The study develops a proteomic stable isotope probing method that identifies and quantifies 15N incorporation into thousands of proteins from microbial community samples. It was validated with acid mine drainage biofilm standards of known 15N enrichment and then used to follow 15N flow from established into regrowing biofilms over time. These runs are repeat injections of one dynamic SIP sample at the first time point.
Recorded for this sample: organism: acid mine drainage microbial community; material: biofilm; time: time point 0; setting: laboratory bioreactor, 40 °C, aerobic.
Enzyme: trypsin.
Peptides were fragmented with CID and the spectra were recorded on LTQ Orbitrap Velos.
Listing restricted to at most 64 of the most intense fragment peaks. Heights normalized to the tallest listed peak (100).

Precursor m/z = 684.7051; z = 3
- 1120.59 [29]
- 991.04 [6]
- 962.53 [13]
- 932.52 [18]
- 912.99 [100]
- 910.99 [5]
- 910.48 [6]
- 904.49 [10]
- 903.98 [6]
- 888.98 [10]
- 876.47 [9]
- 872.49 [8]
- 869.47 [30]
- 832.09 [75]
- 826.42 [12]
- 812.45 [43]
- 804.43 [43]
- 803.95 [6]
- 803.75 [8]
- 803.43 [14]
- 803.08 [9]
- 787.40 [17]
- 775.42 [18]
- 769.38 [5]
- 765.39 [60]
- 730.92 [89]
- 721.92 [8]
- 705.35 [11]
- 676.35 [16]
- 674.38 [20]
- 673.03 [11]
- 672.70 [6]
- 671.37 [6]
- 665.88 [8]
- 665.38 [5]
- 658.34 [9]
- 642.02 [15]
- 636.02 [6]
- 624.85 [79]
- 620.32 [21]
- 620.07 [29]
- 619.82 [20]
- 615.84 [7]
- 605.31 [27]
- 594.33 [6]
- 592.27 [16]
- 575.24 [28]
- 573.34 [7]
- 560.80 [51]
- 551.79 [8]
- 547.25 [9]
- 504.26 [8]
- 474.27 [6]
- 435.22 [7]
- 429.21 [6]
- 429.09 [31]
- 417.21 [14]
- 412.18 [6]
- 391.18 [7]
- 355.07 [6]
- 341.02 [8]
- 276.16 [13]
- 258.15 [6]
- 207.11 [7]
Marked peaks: 276.16 -> y2 +EK | 391.18 -> y3 +D | 504.26 -> y4 +L | 605.31 -> y5 +T | 676.35 -> y6 +A | 775.42 -> y7 +V | 876.47 -> y8 +T | 1120.59 -> y10 +PF | 560.80 -> y10++ | 624.85 -> y11++ +K | 674.38 -> y12++ +V | 730.92 -> y13++ +I | 812.45 -> y14++ +Y | 869.47 -> y15++ +N | 912.99 -> y16++ +S | 962.53 -> y17++ +V | 642.02 -> y17+++ | 991.04 -> y18++ +G | 429.21 -> b5 | 592.27 -> b6 +Y | 705.35 -> b7 +I | 804.43 -> b8 +V | 932.52 -> b9 +K | 888.98 -> b17++ | 258.15 -> y2-H2O | 658.34 -> y6-H2O | 551.79 -> y10-H2O++ | 615.84 -> y11-H2O++ | 665.38 -> y12-H2O++ | 721.92 -> y13-H2O++ | 903.98 -> y16-H2O++ | 904.49 -> y16-NH3++ | 412.18 -> b5-NH3 | 575.24 -> b6-NH3 | 787.40 -> b8-NH3 | 474.27 -> KPFT internal | 665.88 -> y12-H2O++ isotope
Peptide matches: {"AGVSNYIVKPFTVATLDEK": "99%"}
PTMs: none | Molecular formula: C94H150N22O29 | Monoisotopic mass: 2051.0939 Da | Order not shown by the fragments: P10-F11, E18-K19